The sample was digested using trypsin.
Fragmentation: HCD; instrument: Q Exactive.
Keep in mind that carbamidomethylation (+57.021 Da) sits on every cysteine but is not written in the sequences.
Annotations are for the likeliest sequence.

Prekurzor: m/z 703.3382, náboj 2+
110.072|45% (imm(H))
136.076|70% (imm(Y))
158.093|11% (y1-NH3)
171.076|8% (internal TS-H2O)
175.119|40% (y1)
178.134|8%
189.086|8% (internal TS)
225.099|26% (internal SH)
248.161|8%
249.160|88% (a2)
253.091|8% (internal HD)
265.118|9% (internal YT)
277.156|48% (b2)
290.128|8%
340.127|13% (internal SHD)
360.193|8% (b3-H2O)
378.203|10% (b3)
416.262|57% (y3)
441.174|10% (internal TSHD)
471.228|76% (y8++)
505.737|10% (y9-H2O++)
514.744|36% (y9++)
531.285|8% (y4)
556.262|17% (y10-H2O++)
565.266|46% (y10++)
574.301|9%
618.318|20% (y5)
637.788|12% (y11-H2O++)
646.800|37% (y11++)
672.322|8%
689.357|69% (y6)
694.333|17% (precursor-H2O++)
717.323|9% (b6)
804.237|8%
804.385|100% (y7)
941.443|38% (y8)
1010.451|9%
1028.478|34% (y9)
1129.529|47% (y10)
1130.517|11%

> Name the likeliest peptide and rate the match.
IYTSHDASDQIR [confident, 99%]

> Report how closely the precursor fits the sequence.
Computed m/z 703.3390, giving -1.1 ppm error.

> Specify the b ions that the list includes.
b2, b3 and b6.

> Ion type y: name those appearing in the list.
y1, y3, y4, y5, y6, y7, y8, y9, y10 and y11.

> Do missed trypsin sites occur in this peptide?
None were missed.